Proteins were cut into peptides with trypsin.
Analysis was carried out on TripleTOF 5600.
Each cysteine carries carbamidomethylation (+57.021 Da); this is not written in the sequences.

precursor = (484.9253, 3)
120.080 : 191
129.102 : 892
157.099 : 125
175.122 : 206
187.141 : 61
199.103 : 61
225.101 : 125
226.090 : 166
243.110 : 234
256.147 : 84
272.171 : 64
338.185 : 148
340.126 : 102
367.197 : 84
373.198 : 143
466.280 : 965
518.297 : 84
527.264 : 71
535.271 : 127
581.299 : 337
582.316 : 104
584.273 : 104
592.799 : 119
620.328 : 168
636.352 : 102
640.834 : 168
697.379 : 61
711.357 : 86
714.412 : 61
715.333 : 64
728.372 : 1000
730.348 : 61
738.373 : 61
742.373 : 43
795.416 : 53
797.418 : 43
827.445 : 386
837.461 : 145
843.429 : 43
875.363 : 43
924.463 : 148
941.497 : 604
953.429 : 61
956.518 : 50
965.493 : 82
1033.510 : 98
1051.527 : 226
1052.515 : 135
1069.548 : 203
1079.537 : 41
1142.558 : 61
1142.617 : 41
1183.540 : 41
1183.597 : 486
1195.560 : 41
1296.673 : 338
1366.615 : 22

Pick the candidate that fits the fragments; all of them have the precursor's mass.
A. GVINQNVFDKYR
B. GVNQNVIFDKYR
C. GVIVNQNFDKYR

GVINQNVFDKYR, option A.

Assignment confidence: 99%
Peak identities: imm. F = 120.080, a2 = 129.102, b2 = 157.099, y1 = 175.122, int. NQ = 243.110, y2 = 338.185, b4-17 = 367.197, y3 = 466.280, y8^2 = 535.271, y4 = 581.299, y5-17 = 711.357, y5 = 728.372, y6 = 827.445, y7-17 = 924.463, y7 = 941.497, y8-18 = 1051.527, y8-17 = 1052.515, y8 = 1069.548, y9 = 1183.597, y10 = 1296.673